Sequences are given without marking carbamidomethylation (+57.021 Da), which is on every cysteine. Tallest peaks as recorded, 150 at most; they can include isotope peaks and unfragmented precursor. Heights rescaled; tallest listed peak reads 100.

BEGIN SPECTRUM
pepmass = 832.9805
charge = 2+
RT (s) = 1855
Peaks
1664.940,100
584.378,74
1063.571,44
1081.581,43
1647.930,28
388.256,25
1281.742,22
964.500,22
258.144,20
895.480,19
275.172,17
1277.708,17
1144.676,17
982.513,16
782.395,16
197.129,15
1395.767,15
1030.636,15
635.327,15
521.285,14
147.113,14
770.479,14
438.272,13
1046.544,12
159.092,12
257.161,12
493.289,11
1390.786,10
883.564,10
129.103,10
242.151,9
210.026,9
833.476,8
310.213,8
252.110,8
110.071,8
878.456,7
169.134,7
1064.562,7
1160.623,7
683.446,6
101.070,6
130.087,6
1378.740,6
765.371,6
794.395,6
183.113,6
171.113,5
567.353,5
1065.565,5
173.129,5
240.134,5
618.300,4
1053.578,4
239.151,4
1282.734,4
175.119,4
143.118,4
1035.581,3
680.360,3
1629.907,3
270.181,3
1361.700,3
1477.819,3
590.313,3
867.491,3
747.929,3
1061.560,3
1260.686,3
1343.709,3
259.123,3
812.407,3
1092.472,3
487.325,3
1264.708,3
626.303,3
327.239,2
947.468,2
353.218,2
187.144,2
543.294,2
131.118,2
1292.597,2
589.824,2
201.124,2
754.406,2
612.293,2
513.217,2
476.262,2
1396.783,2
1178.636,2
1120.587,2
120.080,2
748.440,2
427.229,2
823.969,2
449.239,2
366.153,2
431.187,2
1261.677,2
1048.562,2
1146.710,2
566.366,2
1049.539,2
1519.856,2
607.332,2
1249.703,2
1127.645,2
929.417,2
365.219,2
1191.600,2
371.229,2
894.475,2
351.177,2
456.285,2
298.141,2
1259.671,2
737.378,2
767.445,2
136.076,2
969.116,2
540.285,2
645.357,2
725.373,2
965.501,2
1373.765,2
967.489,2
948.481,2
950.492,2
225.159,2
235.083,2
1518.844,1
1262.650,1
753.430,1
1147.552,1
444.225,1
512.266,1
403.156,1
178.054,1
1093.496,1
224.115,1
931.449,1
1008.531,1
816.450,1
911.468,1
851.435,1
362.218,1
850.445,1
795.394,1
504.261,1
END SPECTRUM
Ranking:
#1 GLVNHNFLSVPVLQK	0.99
Molecular formula: C77H125N21O20; Calculated mass: 1663.9410 Da; Mass error: +3.3 ppm; Protein: CBS domain containing protein (ACA1_382260, L8GVX6); Protein's organism: Acanthamoeba castellanii; Measured neutral mass: 1663.946 Da
Explained peaks:
147.113  y1 +K
275.172  y2 +Q
388.256  y3 +L
487.325  y4 +V
584.378  y5 +P
683.446  y6 +V
770.479  y7 +S
883.564  y8 +L
1030.636  y9 +F
1144.676  y10 +N
1281.742  y11 +H
1395.767  y12 +N
747.929  y13++ +V
171.113  b2 +GL
270.181  b3 +V
521.285  b5 +NH
635.327  b6 +N
782.395  b7 +F
895.480  b8 +L
982.513  b9 +S
1081.581  b10 +V
1178.636  b11 +P
589.824  b11++
1277.708  b12 +V
1390.786  b13 +L
1518.844  b14 +Q
129.103  y1-H2O
130.087  y1-NH3
257.161  y2-H2O
258.144  y2-NH3
371.229  y3-NH3
567.353  y5-NH3
1127.645  y10-NH3
1264.708  y11-NH3
1378.740  y12-NH3
1477.819  y13-NH3
504.261  b5-NH3
618.300  b6-NH3
765.371  b7-NH3
878.456  b8-NH3
964.500  b9-H2O
1063.571  b10-H2O
1160.623  b11-H2O
1260.686  b12-NH3
1373.765  b13-NH3
143.118  a2
493.289  a5
607.332  a6
754.406  a7
867.491  a8
1249.703  a12
823.969  p-H2O++
169.134  int(VP-CO)
173.129  int(LS-CO)
183.113  int(LS-H2O)
197.129  int(VP)
201.124  int(LS)
224.115  int(NH-CO)
242.151  int(LQ)
252.110  int(NH)
310.213  int(PVL)
351.177  int(VNH)
366.153  int(NHN)
438.272  int(PVLQ)
512.266  int(HNFL)
101.070  Q immonium
110.071  H immonium
120.080  F immonium
965.501  b9-H2O M+1
1519.856  b14 M+1

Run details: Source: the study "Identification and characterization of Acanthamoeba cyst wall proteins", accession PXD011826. Organism(s): Acanthamoeba castellanii str. Neff. Recorded for this sample: strain: Neff; material: purified mature cyst walls. Proteins were digested with trypsin.